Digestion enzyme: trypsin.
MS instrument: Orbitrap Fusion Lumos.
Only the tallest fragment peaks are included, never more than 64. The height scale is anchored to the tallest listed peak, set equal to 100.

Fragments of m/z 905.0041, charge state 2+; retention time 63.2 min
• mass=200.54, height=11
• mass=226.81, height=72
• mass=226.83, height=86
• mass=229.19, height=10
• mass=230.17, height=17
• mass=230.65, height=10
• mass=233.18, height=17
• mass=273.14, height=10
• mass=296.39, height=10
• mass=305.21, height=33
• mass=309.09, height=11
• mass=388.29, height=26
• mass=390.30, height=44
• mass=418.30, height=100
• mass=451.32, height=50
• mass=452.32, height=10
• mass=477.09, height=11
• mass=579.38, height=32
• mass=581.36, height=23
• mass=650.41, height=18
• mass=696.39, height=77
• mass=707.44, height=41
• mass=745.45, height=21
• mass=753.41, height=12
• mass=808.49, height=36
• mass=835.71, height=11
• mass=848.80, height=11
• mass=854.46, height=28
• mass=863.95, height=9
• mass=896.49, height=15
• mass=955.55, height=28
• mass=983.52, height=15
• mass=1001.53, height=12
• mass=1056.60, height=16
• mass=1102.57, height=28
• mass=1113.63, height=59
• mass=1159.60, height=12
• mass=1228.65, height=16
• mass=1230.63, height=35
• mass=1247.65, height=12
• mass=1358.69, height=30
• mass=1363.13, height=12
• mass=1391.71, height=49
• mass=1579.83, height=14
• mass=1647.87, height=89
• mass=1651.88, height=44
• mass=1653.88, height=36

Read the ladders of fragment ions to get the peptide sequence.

Precursor: m/z 905.0041; charge: 2+; neutral mass: 1807.994 Da.

In the y series, reading runs from the C-terminus and begins at water plus a proton (19.018):
y1 451.32: +432.30 = K(+304.21)
y2 579.38: +128.06 = Q
y3 650.41: +71.03 = A
y4 707.44: +57.03 = G
y5 808.49: +101.05 = T
y6 955.55: +147.06 = F
y7 1056.60: +101.05 = T
y8 1113.63: +57.03 = G
y9 1228.65: +115.02 = D
y10 1391.71: +163.06 = Y
What is left from the last y ion to MH+: 417.29 = L/I with the terminal +304.21

Reading from the N-terminal end, the b series starts at a proton (1.007):
b1 418.30: +417.29 = L/I with the terminal +304.21
b2 581.36: +163.06 = Y
b3 696.39: +115.03 = D
b4 753.41: +57.02 = G
b5 854.46: +101.05 = T
b6 1001.53: +147.07 = F
b7 1102.57: +101.04 = T
b8 1159.60: +57.03 = G
b9 1230.63: +71.03 = A
b10 1358.69: +128.06 = Q
The gap from the last b ion to the whole peptide (MH+, less water) is 432.30, which corresponds to K(+304.21)

Sequence matched: [+304.2071]-IYDGTFTGAQK[+304.2071] (theoretical mass 1807.997 Da). The mass differences alone cannot distinguish L from I.

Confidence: secure
Marked peaks: 451.32 is y1; 579.38 is y2; 650.41 is y3; 707.44 is y4; 808.49 is y5; 955.55 is y6; 1056.60 is y7; 1113.63 is y8; 1228.65 is y9; 1391.71 is y10; 418.30 is b1; 581.36 is b2; 696.39 is b3; 753.41 is b4; 854.46 is b5; 1001.53 is b6; 1102.57 is b7; 1159.60 is b8; 1230.63 is b9; 1358.69 is b10; 983.52 is b6-18; 390.30 is a1; 896.49 is p-17^2; 305.21 is intact tag